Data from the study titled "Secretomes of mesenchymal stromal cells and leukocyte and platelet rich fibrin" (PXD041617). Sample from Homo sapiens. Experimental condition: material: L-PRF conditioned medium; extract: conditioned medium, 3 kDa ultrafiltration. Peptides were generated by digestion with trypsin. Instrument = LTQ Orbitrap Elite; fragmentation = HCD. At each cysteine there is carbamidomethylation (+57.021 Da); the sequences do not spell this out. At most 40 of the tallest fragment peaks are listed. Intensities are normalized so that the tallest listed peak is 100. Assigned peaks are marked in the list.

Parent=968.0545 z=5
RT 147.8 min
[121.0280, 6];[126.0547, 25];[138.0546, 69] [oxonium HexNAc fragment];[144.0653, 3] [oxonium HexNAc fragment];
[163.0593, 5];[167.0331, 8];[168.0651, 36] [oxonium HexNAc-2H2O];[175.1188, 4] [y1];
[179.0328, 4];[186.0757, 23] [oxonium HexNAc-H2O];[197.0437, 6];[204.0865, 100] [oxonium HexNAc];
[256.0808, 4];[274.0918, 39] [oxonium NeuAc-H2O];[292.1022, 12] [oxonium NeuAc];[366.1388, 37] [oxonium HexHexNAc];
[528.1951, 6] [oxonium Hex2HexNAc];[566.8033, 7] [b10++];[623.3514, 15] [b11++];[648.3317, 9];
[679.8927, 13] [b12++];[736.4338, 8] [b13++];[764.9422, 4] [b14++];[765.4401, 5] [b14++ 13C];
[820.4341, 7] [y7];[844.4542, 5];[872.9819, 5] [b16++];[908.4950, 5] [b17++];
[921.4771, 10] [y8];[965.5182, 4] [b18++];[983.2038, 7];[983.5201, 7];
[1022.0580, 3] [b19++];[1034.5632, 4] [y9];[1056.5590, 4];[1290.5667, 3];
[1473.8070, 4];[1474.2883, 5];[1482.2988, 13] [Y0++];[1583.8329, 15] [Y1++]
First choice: LSLHRPALEDLLLGSEAN(HexNAc3Hex6NeuAc1)LTCTLTGLR
Est. probability: 0.90
Alternatives: n/a
Modifications: an N-glycan of composition HexNAc3Hex6NeuAc1 on N18
Formula: C199H335N41O94S
Theoretical neutral mass: 4835.2415 Da
Precursor mass error: -1.1 ppm
Share of listed intensity explained: 81%
Cleavages seen: 11 of 26
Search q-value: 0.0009